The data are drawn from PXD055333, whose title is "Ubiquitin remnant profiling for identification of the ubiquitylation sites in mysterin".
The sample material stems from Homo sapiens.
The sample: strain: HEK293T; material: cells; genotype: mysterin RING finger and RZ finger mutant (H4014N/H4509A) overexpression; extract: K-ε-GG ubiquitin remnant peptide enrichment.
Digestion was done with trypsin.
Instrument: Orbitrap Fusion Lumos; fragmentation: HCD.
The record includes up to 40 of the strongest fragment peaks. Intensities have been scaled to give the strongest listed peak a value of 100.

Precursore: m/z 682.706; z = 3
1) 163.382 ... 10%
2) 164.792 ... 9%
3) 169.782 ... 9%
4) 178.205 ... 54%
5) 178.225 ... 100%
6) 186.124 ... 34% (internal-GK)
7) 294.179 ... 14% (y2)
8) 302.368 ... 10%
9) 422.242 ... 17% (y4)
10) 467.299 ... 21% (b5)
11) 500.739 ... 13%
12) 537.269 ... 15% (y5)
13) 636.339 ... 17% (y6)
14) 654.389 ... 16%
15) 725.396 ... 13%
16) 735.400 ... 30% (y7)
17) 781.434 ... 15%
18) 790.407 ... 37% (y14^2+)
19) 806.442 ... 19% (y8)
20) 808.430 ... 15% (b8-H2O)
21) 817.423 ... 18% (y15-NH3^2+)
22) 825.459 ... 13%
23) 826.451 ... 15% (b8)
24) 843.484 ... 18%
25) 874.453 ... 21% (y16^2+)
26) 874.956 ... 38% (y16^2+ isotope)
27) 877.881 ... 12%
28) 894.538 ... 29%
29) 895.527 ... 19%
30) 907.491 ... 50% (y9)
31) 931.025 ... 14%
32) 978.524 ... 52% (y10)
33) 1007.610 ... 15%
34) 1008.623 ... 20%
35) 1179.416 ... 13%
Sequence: IGKPAPDFK[GG]ATAVVDGAFK (prob. 99%)
Mods: a diglycine remnant of ubiquitin on K9
Calculated monoisotopic mass: 2045.0946 Da
Share of listed intensity explained: 51%
Bonds covered: 11 of 18
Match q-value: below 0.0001
From protein: Peroxiredoxin-2 (PRDX2, P32119)
Location: 8-26
Order not fixed by the main ion series: I1-K3, P4-A5, P6-F8, G16-A17, F18-K19